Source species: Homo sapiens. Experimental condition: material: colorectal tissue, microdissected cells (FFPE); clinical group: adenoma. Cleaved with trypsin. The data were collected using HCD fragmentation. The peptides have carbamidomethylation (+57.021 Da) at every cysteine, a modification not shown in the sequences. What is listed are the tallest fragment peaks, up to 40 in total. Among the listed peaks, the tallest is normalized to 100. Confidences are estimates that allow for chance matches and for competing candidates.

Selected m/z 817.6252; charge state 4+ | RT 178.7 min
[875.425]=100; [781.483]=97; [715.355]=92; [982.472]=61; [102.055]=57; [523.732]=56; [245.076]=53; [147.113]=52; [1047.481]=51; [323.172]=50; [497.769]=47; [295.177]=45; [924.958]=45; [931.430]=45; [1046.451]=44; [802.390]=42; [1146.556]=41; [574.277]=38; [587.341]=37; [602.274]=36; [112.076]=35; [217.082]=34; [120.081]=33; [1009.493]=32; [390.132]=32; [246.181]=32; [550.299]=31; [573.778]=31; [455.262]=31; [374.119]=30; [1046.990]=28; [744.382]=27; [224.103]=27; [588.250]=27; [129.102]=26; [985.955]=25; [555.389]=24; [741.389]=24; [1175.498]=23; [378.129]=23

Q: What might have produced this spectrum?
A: CDARVLSEDEEDVDFDIIHNANDTFTVK
Match confidence: very strong, 99%

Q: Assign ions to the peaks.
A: Imm-E 102.055; Imm-F 120.081; y1-H2O 129.102; y1 147.113; internal SE 217.082; internal ED 245.076; y2 246.181; internal EDE 374.119; internal DFD 378.129; b9^2+ 523.732; y10^2+ 573.778; a5 574.277; b10^2+ 588.250; b5 602.274; b6 715.355; y13^2+ 744.382; b7 802.390; y15^2+ 875.425; y16^2+ 924.958; b8 931.430; y17^2+ 982.472; y9 1009.493; b9 1046.451; y18^2+ 1046.990; y10 1146.556; b10 1175.498

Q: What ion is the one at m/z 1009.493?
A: Assignment for m/z 1009.493: y9, i.e. the last 9 residues (NANDTFTVK), charge 1+.

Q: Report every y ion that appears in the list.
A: y1, y2, y9, y10, y13, y15, y16, y17 and y18.